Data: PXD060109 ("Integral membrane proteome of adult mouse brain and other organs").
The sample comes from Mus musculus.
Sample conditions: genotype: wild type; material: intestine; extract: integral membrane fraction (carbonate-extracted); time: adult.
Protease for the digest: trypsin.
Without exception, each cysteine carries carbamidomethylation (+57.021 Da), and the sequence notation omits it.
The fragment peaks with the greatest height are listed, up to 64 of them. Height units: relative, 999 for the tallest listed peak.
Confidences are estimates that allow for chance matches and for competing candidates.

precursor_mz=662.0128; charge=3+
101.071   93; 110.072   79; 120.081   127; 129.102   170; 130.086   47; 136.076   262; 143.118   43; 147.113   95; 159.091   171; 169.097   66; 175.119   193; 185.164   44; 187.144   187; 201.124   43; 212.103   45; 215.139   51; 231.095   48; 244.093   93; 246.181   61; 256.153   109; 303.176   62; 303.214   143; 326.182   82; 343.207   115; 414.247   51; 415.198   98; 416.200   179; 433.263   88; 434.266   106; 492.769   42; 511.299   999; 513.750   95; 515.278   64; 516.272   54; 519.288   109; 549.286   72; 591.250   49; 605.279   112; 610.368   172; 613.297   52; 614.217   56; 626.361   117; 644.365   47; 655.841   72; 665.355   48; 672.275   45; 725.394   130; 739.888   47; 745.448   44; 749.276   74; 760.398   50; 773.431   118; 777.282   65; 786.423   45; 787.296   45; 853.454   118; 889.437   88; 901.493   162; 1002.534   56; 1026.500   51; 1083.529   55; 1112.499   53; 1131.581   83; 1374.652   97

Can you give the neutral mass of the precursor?
The value is 1983.017 Da, the product of (m/z − 1.00728) and 3.

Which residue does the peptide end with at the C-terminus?
The residue is arginine (R).

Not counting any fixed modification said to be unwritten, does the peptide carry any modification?
No, nothing to report.

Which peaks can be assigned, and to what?
175.119 -> y_1 +R, 343.207 -> y_3 +PA, 414.247 -> y_4 +A, 511.299 -> y_5 +P, 256.153 -> y_5++, 610.368 -> y_6 +V, 725.394 -> y_7 +D, 853.454 -> y_8 +Q, 626.361 -> b_5, 773.431 -> b_6 +F, 901.493 -> b_7 +Q, 1002.534 -> b_8 +T, 1131.581 -> b_9 +E, 1374.652 -> b_11 +QD, 326.182 -> y_3-NH3, 492.769 -> b_8-H2O++, 185.164 -> a_2, 169.097 -> int. PA, 231.095 -> int. TE, 244.093 -> int. QD, 101.071 -> immonium Q, 120.081 -> immonium F

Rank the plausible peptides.
VLREQFQTEQDVPAPAR (prob. 99%)

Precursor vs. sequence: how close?
The error is -0.4 ppm, given a calculated m/z of 662.0131.

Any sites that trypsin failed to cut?
n = 1; after R3.

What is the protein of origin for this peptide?
E3 ubiquitin-protein ligase RNF170 (Rnf170, Q8CBG9), residues 90 to 106; it is shared, with other genes numbering 1.

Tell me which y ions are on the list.
y1, y3, y4, y5, y6, y7 and y8.